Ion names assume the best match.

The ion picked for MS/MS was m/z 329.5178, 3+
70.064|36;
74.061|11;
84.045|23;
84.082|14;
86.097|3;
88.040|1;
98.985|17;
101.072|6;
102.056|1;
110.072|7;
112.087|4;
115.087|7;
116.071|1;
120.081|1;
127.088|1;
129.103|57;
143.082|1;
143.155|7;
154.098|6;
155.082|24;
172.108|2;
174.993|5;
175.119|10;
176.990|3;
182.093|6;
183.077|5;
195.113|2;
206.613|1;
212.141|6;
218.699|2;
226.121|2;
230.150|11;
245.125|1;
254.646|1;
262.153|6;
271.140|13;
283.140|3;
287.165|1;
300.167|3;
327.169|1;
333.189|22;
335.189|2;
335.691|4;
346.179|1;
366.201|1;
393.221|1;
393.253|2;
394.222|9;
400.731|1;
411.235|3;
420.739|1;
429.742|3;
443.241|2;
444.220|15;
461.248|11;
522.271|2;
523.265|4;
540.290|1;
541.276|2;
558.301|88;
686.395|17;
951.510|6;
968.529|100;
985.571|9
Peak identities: 175.119 (y1); 262.153 (y2); 333.189 (y3); 461.248 (y4); 558.301 (y5); 686.395 (y6); 394.222 (y7 2+); 429.742 (y8 2+); 245.125 (y2-NH3); 443.241 (y4-H2O); 444.220 (y4-NH3); 540.290 (y5-H2O); 541.276 (y5-NH3); 271.140 (y5-NH3 2+); 335.189 (y6-NH3 2+); 420.739 (y8-H2O 2+); 182.093 (b2-H2O); 183.077 (b2-NH3); 283.140 (b3-H2O); 411.235 (b4-H2O); 206.613 (b4-NH3 2+); 254.646 (b5-H2O 2+); 101.072 (a1); 172.108 (a2); 212.141 (int. TK-H2O); 226.121 (int. PQ); 230.150 (int. TK); 70.064 (immonium P); 74.061 (immonium T); 84.045 (immonium Q-NH3); 84.082 (immonium K-NH3); 112.087 (immonium R-NH3)
Best hit: QATKPQASR - high
Modifications: none; Molecular formula: C40H71N15O14; Precursor mass error: +1.1 ppm; Cleavages seen: 8 of 8; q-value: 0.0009; Protein: pre-rRNA 2'-O-ribose RNA methyltransferase FTSJ3 (FTSJ3, Q8IY81); Location: 179-187; Protein's organism: Homo sapiens; Precursor neutral mass: 985.532 Da; Order not shown by the fragments: none

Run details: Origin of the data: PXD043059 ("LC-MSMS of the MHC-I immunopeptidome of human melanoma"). Organism: Homo sapiens. Conditions of this sample: extract: MHC class I immunoprecipitated peptides. No protease digestion was performed before the peptides were measured. Instrument: orbitrap.